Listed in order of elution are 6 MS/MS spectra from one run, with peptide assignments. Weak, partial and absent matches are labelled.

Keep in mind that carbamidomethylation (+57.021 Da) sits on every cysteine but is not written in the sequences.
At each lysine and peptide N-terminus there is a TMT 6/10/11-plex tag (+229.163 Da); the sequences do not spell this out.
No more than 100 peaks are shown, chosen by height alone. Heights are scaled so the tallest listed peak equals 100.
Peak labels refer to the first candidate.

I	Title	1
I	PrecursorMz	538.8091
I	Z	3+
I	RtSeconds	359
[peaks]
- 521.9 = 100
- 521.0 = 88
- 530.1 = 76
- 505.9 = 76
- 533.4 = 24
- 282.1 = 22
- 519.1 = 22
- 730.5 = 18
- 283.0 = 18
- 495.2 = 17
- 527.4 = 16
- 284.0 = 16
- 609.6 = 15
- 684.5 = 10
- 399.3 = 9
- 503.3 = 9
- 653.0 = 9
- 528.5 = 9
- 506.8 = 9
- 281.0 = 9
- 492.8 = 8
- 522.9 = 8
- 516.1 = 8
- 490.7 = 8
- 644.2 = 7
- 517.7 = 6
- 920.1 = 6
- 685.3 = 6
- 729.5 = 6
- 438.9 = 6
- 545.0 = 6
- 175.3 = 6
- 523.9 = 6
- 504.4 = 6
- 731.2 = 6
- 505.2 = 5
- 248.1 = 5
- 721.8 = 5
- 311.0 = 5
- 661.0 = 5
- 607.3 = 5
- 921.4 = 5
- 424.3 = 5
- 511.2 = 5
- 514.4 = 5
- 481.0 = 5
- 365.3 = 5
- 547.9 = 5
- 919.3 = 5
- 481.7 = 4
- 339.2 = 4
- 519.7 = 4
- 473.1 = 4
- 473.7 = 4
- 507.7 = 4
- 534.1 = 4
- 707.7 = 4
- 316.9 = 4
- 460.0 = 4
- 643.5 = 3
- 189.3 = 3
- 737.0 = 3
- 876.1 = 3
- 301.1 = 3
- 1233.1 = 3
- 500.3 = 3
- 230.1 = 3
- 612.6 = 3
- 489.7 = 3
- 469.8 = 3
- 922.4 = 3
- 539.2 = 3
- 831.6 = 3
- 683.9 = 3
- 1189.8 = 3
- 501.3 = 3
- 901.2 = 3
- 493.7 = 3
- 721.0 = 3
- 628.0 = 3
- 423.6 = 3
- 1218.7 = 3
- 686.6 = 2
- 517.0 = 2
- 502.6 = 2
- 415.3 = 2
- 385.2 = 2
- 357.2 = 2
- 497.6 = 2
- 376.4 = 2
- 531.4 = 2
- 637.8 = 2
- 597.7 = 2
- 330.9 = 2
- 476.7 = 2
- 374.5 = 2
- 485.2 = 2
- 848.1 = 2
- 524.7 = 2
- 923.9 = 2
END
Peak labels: no ion series assigned
Best match: unidentified

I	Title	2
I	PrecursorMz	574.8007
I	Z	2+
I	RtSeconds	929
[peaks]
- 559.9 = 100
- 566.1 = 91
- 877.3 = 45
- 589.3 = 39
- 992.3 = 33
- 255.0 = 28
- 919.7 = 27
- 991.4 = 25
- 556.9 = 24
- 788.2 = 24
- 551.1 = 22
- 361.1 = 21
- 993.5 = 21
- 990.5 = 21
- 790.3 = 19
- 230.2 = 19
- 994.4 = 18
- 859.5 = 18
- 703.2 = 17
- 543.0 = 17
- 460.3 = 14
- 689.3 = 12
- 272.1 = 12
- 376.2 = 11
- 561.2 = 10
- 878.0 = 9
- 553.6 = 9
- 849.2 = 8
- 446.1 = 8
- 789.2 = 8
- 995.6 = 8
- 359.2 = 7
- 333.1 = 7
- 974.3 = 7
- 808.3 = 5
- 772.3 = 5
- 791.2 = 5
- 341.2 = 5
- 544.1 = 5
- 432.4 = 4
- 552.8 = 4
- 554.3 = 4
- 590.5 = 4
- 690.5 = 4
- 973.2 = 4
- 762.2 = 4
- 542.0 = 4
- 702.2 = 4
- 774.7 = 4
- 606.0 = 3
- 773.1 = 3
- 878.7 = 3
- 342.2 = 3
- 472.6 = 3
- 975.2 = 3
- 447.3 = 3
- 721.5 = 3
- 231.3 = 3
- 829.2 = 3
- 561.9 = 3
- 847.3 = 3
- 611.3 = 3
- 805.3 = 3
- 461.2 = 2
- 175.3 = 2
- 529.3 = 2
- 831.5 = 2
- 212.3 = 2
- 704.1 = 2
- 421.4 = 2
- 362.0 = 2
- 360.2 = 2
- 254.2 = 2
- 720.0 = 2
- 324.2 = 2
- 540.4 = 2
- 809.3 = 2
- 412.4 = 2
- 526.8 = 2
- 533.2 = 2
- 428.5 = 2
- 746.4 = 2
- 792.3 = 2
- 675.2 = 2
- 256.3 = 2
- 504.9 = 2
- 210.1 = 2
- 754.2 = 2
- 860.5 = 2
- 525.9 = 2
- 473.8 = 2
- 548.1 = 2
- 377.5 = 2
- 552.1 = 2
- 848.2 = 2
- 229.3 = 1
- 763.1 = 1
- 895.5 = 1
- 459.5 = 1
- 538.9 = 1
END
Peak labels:
272.1  y2 +PR
359.2  y3 +S
446.1  y4 +S
559.9  y5 +N
689.3  y6 +E
788.2  y7 +V
361.1  b1 +M
460.3  b2 +V
589.3  b3 +E
703.2  b4 +N
790.3  b5 +S
877.3  b6 +S
974.3  b7 +P
255.0  y2-NH3
772.3  b5-H2O
859.5  b6-H2O
333.1  a1
566.1  p-H2O^2
360.2  y3+i
362.0  b1+i
447.3  y4+i
461.2  b2+i
590.5  b3+i
690.5  y6+i
704.1  b4+i
789.2  y7+i
791.2  b5+i
860.5  b6-H2O+i
975.2  b7+i
Best match: MVENSSPR (prob. 0.99)

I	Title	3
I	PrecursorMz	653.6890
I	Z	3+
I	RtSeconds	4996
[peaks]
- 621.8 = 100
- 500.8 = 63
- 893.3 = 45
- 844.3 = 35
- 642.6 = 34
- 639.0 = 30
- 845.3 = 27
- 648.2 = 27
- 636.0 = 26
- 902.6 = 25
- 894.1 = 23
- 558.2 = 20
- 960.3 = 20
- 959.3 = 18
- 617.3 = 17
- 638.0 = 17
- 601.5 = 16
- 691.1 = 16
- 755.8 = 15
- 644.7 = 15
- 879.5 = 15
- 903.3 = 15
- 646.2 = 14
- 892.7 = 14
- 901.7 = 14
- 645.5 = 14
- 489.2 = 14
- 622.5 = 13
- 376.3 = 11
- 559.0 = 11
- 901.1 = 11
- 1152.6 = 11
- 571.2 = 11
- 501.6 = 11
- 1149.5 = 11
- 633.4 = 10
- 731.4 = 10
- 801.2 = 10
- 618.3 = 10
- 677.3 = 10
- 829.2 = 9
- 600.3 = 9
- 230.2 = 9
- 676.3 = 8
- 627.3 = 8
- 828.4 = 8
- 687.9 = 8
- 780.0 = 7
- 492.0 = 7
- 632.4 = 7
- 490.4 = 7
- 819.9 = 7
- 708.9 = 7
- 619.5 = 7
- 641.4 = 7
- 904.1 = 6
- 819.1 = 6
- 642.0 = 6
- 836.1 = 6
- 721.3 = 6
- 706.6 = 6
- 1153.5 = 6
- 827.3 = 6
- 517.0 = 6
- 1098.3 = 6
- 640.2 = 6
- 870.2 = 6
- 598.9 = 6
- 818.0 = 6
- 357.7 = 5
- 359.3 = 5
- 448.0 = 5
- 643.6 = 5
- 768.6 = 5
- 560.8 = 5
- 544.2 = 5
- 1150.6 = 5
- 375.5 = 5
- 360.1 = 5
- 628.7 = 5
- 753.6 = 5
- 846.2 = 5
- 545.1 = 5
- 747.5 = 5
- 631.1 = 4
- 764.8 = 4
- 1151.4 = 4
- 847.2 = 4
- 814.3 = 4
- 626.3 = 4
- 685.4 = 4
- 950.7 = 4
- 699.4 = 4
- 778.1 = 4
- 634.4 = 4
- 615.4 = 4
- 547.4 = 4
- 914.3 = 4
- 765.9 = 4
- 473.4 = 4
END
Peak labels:
676.3  y5
500.8  y8^2 +RPA
801.2  y14^2
517.0  b3 +EAS
731.4  b5 +TL
959.3  b7 +ID
642.6  b10^2 +RPA
691.1  b11^2 +P
828.4  b13^2 +QF
893.3  b14^2 +E
633.4  b10-H2O^2
489.2  a3
558.2  y9^2 or b8^2
844.3  y7 or b6
Best match: EASTLIDRPAPQFER (prob. 0.95)

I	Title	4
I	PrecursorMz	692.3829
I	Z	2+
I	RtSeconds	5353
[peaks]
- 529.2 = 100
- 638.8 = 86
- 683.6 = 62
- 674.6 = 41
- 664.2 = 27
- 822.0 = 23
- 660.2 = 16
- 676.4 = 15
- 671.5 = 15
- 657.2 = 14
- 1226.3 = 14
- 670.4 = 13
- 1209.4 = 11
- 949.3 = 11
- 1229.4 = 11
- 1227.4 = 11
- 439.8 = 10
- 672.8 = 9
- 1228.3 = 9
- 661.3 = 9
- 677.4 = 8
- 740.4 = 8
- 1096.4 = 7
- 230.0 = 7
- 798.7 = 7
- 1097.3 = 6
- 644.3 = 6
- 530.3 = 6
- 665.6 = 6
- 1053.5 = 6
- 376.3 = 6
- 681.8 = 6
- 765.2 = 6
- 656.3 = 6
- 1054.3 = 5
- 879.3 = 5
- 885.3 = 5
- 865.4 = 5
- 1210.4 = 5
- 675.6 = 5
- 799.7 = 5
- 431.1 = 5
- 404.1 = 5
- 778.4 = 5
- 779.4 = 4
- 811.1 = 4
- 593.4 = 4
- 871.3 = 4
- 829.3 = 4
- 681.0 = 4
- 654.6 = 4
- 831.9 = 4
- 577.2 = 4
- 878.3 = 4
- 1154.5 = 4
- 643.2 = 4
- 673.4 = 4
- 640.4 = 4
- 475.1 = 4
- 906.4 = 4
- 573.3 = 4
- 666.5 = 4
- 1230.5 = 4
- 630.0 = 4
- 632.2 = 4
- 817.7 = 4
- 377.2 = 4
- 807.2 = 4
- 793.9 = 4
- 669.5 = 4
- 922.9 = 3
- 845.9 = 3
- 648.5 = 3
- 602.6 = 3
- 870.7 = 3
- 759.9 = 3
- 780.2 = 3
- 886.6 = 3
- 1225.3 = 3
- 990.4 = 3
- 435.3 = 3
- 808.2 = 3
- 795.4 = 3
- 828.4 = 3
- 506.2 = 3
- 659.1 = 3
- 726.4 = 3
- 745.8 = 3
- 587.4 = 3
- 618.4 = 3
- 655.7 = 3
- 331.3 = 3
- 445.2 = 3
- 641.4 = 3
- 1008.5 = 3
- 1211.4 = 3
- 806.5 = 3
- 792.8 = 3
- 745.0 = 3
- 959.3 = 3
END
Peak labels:
506.2  y4
577.2  y5 +A
740.4  y6 +Y
1053.5  y9 +NQA
445.2  b2 +TN
573.3  b3 +Q
644.3  b4 +A
807.2  b5 +Y
878.3  b6 +A
949.3  b7 +A
1096.4  b8 +F
1209.4  b9 +L
683.6  p-H2O^2
1097.3  b8+i
1210.4  b9+i
Best match: TNQAYAAFLR (prob. 0.90)

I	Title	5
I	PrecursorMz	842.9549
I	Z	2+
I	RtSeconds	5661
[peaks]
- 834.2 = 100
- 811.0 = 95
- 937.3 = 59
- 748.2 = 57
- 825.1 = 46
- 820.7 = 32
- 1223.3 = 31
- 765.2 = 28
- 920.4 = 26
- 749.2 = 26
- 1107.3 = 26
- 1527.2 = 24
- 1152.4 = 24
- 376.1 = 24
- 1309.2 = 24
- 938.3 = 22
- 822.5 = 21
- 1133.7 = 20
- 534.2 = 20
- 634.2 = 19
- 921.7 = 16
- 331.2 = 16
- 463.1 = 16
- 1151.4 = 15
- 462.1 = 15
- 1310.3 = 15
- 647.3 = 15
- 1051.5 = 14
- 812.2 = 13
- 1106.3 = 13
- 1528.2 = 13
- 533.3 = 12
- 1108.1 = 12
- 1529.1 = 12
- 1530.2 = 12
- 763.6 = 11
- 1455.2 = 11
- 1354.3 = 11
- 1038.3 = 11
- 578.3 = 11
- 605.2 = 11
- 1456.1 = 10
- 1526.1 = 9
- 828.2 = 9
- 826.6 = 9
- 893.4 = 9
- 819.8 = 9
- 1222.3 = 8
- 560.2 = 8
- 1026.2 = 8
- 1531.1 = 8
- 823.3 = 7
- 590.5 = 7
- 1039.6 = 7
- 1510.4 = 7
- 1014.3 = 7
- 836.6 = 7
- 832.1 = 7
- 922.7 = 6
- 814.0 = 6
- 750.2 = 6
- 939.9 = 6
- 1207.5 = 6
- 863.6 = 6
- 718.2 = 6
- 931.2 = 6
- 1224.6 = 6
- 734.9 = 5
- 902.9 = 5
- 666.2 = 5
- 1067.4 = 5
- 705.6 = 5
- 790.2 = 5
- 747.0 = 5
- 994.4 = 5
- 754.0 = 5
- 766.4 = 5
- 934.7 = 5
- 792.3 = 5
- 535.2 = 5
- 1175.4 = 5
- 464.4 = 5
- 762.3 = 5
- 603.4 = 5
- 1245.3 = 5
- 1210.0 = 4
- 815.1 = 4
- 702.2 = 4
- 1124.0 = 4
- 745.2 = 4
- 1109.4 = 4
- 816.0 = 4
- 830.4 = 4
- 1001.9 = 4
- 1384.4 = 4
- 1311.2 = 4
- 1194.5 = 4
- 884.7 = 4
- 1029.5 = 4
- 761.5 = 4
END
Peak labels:
376.1  y1 +K
463.1  y2 +S
534.2  y3 +A
647.3  y4 +L
748.2  y5 +T
920.4  y7 +GD
1051.5  y8 +M
1152.4  y9 +T
1223.3  y10 +A
331.2  b1 +T
462.1  b2 +M
533.3  b3 +A
634.2  b4 +T
765.2  b5 +M
937.3  b7 +GD
1038.3  b8 +T
1151.4  b9 +L
834.2  p-H2O^2
535.2  y3+i
749.2  y5+i
766.4  b5+i
938.3  b7+i
Best match: TMATMGDTLASK (prob. 0.99)

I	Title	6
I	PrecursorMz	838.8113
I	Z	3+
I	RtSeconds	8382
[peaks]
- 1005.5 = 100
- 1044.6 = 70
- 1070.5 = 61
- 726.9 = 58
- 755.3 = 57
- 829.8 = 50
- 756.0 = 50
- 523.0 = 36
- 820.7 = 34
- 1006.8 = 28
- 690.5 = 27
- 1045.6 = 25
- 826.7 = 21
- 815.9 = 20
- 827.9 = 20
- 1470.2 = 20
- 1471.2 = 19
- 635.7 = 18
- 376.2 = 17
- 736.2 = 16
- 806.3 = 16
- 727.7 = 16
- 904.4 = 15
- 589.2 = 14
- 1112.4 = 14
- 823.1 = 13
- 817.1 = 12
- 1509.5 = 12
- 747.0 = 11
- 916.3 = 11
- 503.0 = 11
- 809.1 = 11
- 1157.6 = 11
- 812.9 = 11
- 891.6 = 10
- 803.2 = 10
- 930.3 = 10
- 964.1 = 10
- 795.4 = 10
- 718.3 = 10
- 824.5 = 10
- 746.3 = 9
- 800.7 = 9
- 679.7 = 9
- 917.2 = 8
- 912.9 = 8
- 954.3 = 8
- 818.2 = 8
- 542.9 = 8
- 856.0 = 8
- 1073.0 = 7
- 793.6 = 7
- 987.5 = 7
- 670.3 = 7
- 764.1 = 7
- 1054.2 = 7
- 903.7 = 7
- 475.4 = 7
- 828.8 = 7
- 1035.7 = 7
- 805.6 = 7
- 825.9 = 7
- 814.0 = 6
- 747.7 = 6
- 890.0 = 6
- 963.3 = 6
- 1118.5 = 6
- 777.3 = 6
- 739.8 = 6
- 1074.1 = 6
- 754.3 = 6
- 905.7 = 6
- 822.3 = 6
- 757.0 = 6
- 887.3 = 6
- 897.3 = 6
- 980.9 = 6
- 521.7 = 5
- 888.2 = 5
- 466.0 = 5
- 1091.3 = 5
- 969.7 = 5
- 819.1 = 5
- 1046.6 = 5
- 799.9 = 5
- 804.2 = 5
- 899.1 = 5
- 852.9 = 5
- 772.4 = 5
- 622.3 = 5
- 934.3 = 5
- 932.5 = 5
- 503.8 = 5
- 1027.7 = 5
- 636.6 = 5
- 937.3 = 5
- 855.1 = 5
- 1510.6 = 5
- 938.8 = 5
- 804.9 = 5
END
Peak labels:
376.2  y1 +K
589.2  y3 +NV
690.5  y4 +T
1044.6  y8
523.0  y8^2
1157.6  y9 +L
755.3  y13^2
806.3  y14^2 +T
904.4  b8
1005.5  b9 +T
635.7  b12^2 +PPA
679.7  b13^2 +S
736.2  b14^2 +L
812.9  b16^2 +PG
912.9  b18^2 +SL
1070.5  b21^2 +TNV
987.5  b9-H2O
726.9  b14-H2O^2
718.3  a6
1045.6  y8+i
Best match: GSTTGLSATPPASLPGSLTNVK (prob. 0.99)

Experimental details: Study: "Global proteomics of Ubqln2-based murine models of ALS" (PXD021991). Organisms in this study: Homo sapiens and Mus musculus. Recorded for this sample: material: hippocampus; tmt channels: Ubqln2 knockout and wild type littermates mixed; method: TMT10-plex SPS-MS3, Orbitrap Fusion; fraction: 11. Cleavage enzyme: trypsin. Peptides were fragmented with CID. Expect fragment mass errors of up to 0.5 m/z.